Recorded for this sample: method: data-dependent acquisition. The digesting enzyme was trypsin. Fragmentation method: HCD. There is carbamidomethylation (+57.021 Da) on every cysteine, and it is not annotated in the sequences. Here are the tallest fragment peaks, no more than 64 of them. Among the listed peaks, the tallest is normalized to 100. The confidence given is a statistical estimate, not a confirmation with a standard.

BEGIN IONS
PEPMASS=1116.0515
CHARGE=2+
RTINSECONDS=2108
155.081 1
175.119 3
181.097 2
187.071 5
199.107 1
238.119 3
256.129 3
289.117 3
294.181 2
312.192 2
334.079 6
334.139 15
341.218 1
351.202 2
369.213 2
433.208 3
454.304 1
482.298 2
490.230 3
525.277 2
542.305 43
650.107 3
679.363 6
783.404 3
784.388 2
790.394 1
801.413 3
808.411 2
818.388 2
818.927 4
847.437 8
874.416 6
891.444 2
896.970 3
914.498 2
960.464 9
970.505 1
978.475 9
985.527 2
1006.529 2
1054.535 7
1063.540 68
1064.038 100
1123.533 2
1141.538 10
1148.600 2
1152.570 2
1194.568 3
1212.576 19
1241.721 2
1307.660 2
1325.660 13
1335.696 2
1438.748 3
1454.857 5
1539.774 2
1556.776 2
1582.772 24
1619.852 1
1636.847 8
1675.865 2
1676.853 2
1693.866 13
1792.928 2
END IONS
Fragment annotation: no assignments
Assignment: unknown